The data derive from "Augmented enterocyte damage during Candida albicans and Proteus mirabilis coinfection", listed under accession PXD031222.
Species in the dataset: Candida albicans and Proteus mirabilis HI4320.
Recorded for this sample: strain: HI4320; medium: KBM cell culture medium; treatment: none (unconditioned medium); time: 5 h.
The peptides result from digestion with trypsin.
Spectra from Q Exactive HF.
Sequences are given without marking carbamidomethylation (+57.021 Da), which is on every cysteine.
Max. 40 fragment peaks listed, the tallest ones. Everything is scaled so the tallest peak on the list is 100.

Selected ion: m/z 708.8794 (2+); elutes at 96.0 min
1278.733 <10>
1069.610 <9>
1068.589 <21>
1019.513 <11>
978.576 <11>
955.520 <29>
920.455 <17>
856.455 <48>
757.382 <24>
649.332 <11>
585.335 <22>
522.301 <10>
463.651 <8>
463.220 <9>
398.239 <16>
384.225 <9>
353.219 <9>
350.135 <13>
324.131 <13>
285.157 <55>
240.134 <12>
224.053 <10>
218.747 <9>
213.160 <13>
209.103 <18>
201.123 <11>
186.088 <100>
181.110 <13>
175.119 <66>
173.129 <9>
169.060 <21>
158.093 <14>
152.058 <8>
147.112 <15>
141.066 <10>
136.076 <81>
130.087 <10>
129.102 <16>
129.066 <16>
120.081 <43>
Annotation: b(2)+ = 186.088; y(1)+ = 175.119; b(3)+ = 285.157; y(8)-CH4SO+ = 856.455; y(9)-CH4SO+ = 955.520; y(7)-CH4SO+ = 757.382; y(5)-CH4SO+ = 585.335; b(2)-NH3+ = 169.060; y(8)+ = 920.455; b(4)+ = 398.239; a(2)+ = 158.093; y(5)+ = 649.332; y(9)+ = 1019.513
First choice: ANVLVVGDVM(ox)LDR
Estimated confidence: confident
Mods: oxidation on M10
Matched intensity: 51%
Bonds covered: 6 of 12
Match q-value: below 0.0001
Observed mass: 1415.744 Da
Stretches of unproven order: A1-N2, V6-D8, V9-D12